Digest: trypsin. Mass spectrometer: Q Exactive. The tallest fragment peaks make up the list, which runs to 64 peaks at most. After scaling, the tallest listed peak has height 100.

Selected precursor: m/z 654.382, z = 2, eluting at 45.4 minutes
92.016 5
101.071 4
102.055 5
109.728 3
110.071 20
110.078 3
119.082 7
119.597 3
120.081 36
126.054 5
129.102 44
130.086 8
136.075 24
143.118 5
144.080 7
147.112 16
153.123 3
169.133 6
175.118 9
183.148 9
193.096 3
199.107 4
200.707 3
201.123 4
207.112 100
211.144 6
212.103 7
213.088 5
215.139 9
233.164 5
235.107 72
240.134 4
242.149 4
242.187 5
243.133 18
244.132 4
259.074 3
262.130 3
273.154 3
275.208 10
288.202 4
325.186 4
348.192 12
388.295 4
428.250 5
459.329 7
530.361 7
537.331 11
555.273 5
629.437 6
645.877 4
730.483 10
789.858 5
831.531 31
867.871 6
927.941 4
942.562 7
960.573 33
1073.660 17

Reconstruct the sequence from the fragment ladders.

A precursor at m/z 654.382 with charge 2+ means a neutral mass of 1306.749 Da.

For the y series, read from the C-terminus and start from water plus a proton (19.018):
y1 147.112: +128.094 = K
y2 275.208: +128.096 = K
y3 388.295: +113.087 = L/I
y4 459.329: +71.034 = A
y5 530.361: +71.032 = A
y6 629.437: +99.076 = V
y7 730.483: +101.046 = T
y8 831.531: +101.048 = T
y9 960.573: +129.042 = E
y10 1073.660: +113.087 = L/I
From the final y ion to the whole peptide (MH+): 234.10 = maybe A + Y, or F + S, or H + P; order not shown

b ions: N-terminus first, starting mass one proton (1.007):
b2 235.107: +234.100 = maybe A + Y, or F + S, or H + P; order not shown
b3 348.192: +113.085 = L/I

These steps get as far as <gap 234.100>LETTVAALKK, leaving the gaps open. Leu and Ile weigh the same, so both are written L.

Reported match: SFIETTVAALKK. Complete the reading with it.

Gap 234.100 -> SF (234.100)
Total: 1306.750 Da calculated, 1306.749 Da from the precursor.

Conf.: secure, 99%
Ions assigned:
102.055	imm. E
120.081	imm. F
129.102	y1-H2O
130.086	y1-NH3
147.112	y1
201.123	int. TV
207.112	a2
215.139	int. IE-CO
235.107	b2
242.149	int. VAA
242.187	int. LK
243.133	int. IE
275.208	y2
348.192	b3
388.295	y3
459.329	y4
530.361	y5
537.331	y10++
629.437	y6
730.483	y7
831.531	y8
942.562	y9-H2O
960.573	y9
1073.660	y10